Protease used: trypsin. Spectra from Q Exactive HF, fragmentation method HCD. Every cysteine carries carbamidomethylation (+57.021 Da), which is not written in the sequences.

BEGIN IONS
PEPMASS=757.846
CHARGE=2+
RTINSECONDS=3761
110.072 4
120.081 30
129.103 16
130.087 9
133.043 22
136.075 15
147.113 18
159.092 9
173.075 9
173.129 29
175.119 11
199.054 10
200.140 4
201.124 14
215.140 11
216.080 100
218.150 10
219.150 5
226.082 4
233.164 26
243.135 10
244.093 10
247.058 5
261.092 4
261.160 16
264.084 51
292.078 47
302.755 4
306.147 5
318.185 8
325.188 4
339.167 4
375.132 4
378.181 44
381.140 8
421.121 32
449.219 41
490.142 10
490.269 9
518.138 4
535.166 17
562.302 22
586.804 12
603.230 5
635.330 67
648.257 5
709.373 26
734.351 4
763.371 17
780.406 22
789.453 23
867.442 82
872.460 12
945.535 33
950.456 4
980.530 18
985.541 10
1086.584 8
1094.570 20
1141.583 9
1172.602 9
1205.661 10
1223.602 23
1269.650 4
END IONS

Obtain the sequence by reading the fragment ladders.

The 2+ precursor ion, m/z 757.846, has neutral mass 1513.677 Da.

y series, read from the C-terminus, beginning at water plus a proton (19.018):
y1 147.113: +128.095 = K
y2 218.150: +71.037 = A
y3 378.181: +160.031 = C(+57.02)
y4 449.219: +71.038 = A
y5 562.302: +113.083 = L/I
y6 709.373: +147.071 = F
y7 780.406: +71.033 = A
y8 867.442: +87.036 = S
y9 980.530: +113.088 = L/I
y10 1094.570: +114.040 = N
y11 1223.602: +129.032 = E
From: last y ion; to: whole peptide (MH+); difference: 291.08 = a gap that could be C(+57.02) + M

b series, read from the N-terminus, starting from a proton (1.007):
b2 292.078: +291.071 = a gap that could be C(+57.02) + M
b3 421.121: +129.043 = E
b4 535.166: +114.045 = N

That gives <291.071>ENLSAFLACAK; these steps do not settle the rest. Each L may be isoleucine.

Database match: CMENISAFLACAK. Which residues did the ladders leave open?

The gap of 291.071 is C[Carbamidomethyl]M, calculated 291.071.
Total: 1513.673 Da calculated, 1513.677 Da from the precursor.

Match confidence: confident
Peak identities: 867.44 [y8] | 264.08 [a2] | 292.08 [b2] | 378.18 [y3] | 449.22 [y4] | 421.12 [b3] | 120.08 [immonium F] | 233.16 [FL-CO internal] | 709.37 [y6] | 1223.60 [y11] | 133.04 [a1] | 780.41 [y7] | 562.30 [y5] | 1094.57 [y10] | 980.53 [y9] | 147.11 [y1] | 535.17 [b4] | 129.10 [y1-H2O] | 261.16 [FL internal] | 201.12 [y2-NH3] | 218.15 [y2] | 244.09 [EN internal] | 130.09 [y1-NH3] | 306.15 [SAF internal] | 518.14 [b4-NH3] | 200.14 [y2-H2O] | 375.13 [MEN internal] | 261.09 [ME internal] | 226.08 [EN-H2O internal]